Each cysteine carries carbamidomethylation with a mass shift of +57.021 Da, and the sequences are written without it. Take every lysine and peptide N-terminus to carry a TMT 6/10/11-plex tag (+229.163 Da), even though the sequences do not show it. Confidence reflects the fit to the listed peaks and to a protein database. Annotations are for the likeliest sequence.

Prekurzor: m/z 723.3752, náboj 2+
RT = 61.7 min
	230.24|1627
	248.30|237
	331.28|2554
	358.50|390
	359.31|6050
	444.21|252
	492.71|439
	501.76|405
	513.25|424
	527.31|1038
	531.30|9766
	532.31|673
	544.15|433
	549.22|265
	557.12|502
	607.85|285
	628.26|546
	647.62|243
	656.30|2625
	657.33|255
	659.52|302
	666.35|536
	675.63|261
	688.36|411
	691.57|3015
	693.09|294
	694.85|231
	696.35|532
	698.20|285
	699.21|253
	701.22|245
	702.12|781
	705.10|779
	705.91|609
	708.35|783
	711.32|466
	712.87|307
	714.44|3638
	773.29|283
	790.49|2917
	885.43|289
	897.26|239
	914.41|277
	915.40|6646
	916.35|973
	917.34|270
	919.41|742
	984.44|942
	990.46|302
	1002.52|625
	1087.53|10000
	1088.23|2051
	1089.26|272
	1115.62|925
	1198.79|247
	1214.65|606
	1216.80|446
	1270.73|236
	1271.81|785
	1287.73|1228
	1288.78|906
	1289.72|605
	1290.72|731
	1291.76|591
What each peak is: 444.21 [y4], 531.30 [y5], 790.49 [y8], 919.41 [y9], 990.46 [y10], 1087.53 [y11], 359.31 [b1], 527.31 [b3], 656.30 [b4], 915.40 [b7], 1002.52 [b8], 1115.62 [b9], 1214.65 [b10], 1271.81 [b11], 984.44 [b8-H2O], 331.28 [y3 or a1], 714.44 [precursor-H2O^2+], 532.31 [y5 iso1], 657.33 [b4 iso1], 916.35 [b7 iso1]
Candidates:
#1 EPAEGSDSLVGR, probability 0.99
Modified residues: only the fixed ones
Theoretical neutral mass: 1444.7361 Da
Mass error: -0.2 ppm
Cleavages seen: 9 of 11
Protein match: Nuclear pore complex protein (PAPYR_5333, A0ABQ8UJ38)
Residues: 922-933
Species: Paratrimastix pyriformis
Residues whose order the peaks leave open: G5-D7

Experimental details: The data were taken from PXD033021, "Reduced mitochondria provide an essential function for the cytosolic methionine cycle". Material from Paratrimastix pyriformis was analysed. The sample: material: cells; tmt channels: differential centrifugation subcellular fractions (LOPIT). Protease for the digest: trypsin. Acquired on Orbitrap Fusion with CID. The fragment scans are low resolution (about ±0.5 m/z).